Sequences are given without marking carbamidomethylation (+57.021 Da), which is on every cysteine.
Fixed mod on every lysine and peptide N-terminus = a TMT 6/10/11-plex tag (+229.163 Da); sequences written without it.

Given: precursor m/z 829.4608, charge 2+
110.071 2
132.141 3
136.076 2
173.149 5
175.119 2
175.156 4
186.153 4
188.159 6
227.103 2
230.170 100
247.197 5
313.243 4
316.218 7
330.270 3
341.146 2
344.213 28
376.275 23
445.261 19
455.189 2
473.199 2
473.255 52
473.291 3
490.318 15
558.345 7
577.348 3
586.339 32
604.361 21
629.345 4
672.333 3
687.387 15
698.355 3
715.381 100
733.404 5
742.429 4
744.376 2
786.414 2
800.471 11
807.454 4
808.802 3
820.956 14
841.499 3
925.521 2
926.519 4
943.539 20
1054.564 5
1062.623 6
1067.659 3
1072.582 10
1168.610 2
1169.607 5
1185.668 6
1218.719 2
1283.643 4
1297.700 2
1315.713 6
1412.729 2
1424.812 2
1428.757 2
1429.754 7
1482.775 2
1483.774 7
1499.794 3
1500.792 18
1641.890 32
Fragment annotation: internal PE = 227.103 | tag ion = 230.170 | a1 = 316.218 | internal PEN = 341.146 | b1 = 344.213 | y1 = 376.275 | a2 = 445.261 | internal PENN = 455.189 | b2 = 473.255 | y2-NH3 = 473.291 | y2 = 490.318 | a3 = 558.345 | b3 = 586.339 | y3 = 604.361 | a4 = 687.387 | b4-NH3 = 698.355 | b4 = 715.381 | y4 = 733.404 | b6 = 925.521 | y6-NH3 = 926.519 | y6 = 943.539 | b7 = 1054.564 | y7 = 1072.582 | b8 = 1168.610 | y8 = 1185.668
Interpretation: NELELPENNK
Certainty: probable, 95%
Other contenders: none
Formula: C66[13C]8H122N16[15N]2O24
Monoisotopic mass: 1656.9088 Da
Precursor error: -1.1 ppm
Explained intensity: 71%
Backbone bonds with an ion: 8 of 9
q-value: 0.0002
Protein: Uncharacterized protein SAV1352 (SAV1352, Q99UC6)
Position in protein: 15-24
Species: Staphylococcus aureus
Observed mass: 1656.907 Da
Order taken from the database: L5-P6

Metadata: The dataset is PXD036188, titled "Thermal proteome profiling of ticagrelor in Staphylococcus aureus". Source species: Staphylococcus aureus. Cells or lysate treated with ticagrelor doses, heated across a temperature range; soluble protein collected, processed by modified SP3, trypsin-digested, TMT-labelled, analysed by shotgun LC-MS/MS on a Q Exactive Orbitrap. Conditions of this sample: tmt mix: ticagrelor doses and temperatures (2D thermal proteome profiling). Protease: trypsin. The instrument used was Q Exactive.